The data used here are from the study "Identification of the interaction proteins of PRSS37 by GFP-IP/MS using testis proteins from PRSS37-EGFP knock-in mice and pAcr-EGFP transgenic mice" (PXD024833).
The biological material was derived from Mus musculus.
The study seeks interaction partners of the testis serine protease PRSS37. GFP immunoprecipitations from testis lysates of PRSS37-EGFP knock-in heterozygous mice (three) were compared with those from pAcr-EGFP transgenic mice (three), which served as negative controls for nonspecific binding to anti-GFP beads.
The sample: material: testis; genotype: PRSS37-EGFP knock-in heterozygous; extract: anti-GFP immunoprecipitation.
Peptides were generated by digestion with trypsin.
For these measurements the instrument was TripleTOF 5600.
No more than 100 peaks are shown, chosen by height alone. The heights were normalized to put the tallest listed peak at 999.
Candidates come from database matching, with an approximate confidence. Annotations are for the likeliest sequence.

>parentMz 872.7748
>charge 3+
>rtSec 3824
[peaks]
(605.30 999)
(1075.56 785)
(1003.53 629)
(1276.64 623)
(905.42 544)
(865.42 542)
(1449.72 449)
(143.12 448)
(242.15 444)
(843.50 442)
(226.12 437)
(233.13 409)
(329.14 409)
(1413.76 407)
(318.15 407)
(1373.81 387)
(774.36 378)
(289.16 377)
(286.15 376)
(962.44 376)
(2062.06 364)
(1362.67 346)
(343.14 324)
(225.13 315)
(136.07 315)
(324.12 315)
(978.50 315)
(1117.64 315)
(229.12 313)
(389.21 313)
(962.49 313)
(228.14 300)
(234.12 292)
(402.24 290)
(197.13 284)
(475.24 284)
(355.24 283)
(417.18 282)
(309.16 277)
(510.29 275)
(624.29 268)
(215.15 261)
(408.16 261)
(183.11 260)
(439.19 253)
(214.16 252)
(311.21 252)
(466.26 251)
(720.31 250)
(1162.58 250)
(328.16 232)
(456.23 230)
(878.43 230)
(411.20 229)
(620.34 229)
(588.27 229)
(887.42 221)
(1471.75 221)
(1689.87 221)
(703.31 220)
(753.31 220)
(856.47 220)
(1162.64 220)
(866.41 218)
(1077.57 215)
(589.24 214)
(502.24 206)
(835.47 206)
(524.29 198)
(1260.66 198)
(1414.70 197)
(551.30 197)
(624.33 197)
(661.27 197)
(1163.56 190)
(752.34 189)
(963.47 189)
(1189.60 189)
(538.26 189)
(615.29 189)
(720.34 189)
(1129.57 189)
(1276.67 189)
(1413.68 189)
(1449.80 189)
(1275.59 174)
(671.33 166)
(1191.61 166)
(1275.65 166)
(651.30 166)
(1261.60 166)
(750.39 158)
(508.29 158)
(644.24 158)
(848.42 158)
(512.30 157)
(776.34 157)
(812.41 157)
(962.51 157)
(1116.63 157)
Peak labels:
m/z 228.14: b2
m/z 439.19: b4-NH3
m/z 456.23: b4
m/z 538.26: b5-NH3
m/z 588.27: y5-NH3
m/z 605.30: y5
m/z 703.31: y6-NH3
m/z 720.34: y6
m/z 848.42: y7
m/z 887.42: y8-H2O
m/z 962.49: y9
m/z 1075.56: y10
m/z 1129.57: y21-NH3^2+
m/z 1162.58: y11
m/z 1275.65: y12
m/z 1362.67: y13
m/z 1449.72: y14
m/z 2062.06: y19
Best candidate: LNNNVEELLQSSLSLGGKDQQSSR
How sure: 90%
Modifications: none; Elemental formula: C107H182N34O42; Calculated mass: 2615.3151 Da; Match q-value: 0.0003; Protein's organism: Mus musculus